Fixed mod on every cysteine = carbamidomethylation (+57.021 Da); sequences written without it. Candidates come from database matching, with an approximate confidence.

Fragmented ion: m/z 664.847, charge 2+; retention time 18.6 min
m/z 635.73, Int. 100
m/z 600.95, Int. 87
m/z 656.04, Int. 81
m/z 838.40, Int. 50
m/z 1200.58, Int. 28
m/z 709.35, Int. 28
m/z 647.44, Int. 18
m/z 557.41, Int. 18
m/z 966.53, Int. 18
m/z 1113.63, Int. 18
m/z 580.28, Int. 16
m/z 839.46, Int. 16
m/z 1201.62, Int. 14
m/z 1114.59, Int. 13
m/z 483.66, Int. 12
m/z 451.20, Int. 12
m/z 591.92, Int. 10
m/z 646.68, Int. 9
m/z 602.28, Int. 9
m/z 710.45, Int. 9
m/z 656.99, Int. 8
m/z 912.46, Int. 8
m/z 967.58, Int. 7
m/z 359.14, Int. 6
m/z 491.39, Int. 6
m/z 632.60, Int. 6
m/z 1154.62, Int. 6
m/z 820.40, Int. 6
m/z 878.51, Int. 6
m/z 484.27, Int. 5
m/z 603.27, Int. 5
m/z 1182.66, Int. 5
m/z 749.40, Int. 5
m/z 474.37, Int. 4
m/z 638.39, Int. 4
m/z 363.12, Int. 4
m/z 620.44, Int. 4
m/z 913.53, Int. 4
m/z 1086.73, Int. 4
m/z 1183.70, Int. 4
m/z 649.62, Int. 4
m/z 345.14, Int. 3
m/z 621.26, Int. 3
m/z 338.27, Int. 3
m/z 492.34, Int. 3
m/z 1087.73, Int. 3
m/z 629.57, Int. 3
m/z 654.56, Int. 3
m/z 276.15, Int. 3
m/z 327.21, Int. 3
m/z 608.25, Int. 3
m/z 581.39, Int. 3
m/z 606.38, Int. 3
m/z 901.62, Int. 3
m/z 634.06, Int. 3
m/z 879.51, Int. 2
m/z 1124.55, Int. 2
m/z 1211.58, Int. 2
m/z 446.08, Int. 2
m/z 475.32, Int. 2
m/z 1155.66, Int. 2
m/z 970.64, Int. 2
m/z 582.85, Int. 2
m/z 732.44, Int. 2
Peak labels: y2+ +YR at 338.27, y3+ +I at 451.20, y4+ +E at 580.28, y5+ +E at 709.35, y6+ +E at 838.40, y7+ +K at 966.53, y7++ at 483.66, y8+ +F at 1113.63, y8++ at 557.41, y9+ +S at 1200.58, y9++ at 600.95, b3+ +KSF at 363.12, b4+ +K at 491.39, b5+ +E at 620.44, b6+ +E at 749.40, b7+ +E at 878.51, b9+ +IY at 1154.62, y6-H2O+ at 820.40, y9-H2O+ at 1182.66, y9-H2O++ at 591.92, b3-H2O+ at 345.14, b4-NH3+ at 474.37, b5-H2O+ at 602.28, b6-NH3+ at 732.44, prec-H2O++ at 656.04, y4+ isotope at 581.39, y5+ isotope at 710.45, y6+ isotope at 839.46, b7+ isotope at 879.51, y7+ isotope at 967.58, y8+ isotope at 1114.59, b9+ isotope at 1155.66, y9-H2O+ isotope at 1183.70, y9+ isotope at 1201.62
Top hit: KSFKEEEIYR
Reliability: confident, 99%
Close rivals: -
Modified residues: none; Formula: C60H93N15O19; Cleavages seen: 9 of 9; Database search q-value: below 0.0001; From protein: Glucose-6-phosphate 1-dehydrogenase (zwf, A0A0H3KGM7); Location: 170-179; Measured neutral mass: 1327.679 Da; Order not shown by the fragments: none

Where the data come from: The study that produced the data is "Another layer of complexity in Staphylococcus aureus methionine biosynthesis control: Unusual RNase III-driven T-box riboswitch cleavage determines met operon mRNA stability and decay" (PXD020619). Taxon: Staphylococcus aureus subsp. aureus str. Newman. Sample conditions: strain: Newman; material: cells; medium: chemically defined medium without methionine; treatment: methionine addition after methionine deprivation; dose: 10 mM methionine; time: 60 min after methionine addition; method: Orbitrap Elite, label-free. Cleaved with trypsin. Peptides were fragmented with CID. Expect fragment mass errors of up to 0.5 m/z.